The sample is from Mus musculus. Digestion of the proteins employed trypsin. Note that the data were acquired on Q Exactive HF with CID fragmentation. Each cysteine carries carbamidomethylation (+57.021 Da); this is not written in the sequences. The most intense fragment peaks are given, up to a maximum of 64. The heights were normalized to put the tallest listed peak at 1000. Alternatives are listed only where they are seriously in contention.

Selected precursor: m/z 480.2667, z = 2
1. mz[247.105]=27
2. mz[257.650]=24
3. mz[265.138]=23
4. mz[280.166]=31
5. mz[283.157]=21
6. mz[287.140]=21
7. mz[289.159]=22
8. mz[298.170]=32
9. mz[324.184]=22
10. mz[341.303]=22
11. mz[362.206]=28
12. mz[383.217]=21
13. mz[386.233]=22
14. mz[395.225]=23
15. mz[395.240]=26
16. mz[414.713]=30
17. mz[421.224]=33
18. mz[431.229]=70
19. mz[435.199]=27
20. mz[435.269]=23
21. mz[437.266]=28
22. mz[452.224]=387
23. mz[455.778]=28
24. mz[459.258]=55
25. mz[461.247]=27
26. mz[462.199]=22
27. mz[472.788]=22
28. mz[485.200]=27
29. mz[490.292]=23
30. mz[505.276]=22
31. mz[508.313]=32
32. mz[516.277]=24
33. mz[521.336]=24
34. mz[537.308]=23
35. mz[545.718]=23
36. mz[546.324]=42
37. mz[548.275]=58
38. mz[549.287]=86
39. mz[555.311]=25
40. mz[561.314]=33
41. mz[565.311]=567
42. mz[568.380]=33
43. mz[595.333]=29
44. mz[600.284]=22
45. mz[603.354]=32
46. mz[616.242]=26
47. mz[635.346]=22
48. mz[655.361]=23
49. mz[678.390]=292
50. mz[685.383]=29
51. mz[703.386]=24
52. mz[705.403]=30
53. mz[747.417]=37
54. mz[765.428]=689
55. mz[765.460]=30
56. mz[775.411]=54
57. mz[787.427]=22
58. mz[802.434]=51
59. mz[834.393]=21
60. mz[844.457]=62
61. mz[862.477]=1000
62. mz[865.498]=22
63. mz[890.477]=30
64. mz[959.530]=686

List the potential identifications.
PPSILYGGR [confident, 99%]

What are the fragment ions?
289.16: y3, 452.22: y4, 565.31: y5, 283.16: y5++, 678.39: y6, 765.43: y7, 383.22: y7++, 862.48: y8, 395.23: b4, 508.31: b5, 435.20: y4-NH3, 548.28: y5-NH3, 747.42: y7-H2O, 844.46: y8-H2O, 959.53: prec

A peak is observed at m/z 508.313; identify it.
Identity of m/z 508.313: b5 - the first 5 residues (PPSIL), charge 1+.

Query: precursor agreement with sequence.
The computed m/z is 480.2691; the error is therefore -5.0 ppm.